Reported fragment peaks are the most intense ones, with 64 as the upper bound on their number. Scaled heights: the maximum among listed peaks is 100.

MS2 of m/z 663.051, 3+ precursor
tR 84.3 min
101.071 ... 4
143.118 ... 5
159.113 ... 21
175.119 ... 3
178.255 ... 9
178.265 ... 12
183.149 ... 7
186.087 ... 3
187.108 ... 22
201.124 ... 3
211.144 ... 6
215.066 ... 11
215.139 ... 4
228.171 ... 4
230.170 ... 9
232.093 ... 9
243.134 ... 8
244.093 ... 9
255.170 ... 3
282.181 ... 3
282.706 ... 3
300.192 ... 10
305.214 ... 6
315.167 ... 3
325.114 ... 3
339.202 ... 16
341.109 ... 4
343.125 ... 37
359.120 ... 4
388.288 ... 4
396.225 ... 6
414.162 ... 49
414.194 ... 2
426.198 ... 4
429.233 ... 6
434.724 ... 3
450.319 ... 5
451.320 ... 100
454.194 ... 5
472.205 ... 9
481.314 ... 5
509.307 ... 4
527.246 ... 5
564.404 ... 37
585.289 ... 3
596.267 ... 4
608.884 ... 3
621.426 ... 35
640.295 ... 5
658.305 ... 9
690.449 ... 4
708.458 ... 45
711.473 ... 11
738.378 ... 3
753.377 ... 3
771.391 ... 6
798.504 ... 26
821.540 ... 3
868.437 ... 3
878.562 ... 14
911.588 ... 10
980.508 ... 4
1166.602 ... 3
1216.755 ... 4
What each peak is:
* 101.071 = imm(Q)
* 159.113 = a2
* 183.149 = internal IP-CO
* 186.087 = internal QG
* 187.108 = b2
* 201.124 = internal LS
* 211.144 = internal IP
* 215.139 = internal LE-CO
* 243.134 = internal LE
* 244.093 = internal EGG
* 282.181 = b3-H2O
* 282.706 = y2++
* 300.192 = b3
* 305.214 = intact tag
* 315.167 = internal GLSG
* 339.202 = internal PLQ
* 359.120 = internal EGGD
* 396.225 = internal PLQG
* 429.233 = b4
* 451.320 = y1
* 509.307 = internal PLQGL
* 564.404 = y2
* 608.884 = y9++
* 621.426 = y3
* 640.295 = b7-H2O
* 658.305 = b7
* 690.449 = y4-H2O
* 708.458 = y4
* 753.377 = b8-H2O
* 771.391 = b8
* 821.540 = y5
* 868.437 = b9
* 878.562 = y6
* 1166.602 = b12
* 1216.755 = y9
Candidate sequences:
#1 SVLEGGDIPLQGLSGLK(+304.21) - secure
Modifications: a TMTpro tag on K17
Formula: C82[13C]7H152N20[15N]2O28
Calculated monoisotopic mass: 1986.1322 Da
Explained intensity: 62%
Bond coverage: 12 of 16
Protein: Sorbin and SH3 domain-containing protein 1 (Sorbs1, Q62417)
Location: 451-467
Protein's organism: Mus musculus
Observed mass: 1986.131 Da

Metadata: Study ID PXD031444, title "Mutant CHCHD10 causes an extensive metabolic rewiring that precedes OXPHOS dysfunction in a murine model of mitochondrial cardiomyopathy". The sample derives from Mus musculus. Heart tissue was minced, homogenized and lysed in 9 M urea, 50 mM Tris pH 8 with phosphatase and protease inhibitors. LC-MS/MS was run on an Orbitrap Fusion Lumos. Sample conditions: material: heart. Digestion of the proteins employed trypsin. The fragmentation method was HCD, and the measurements were made on Orbitrap Fusion Lumos.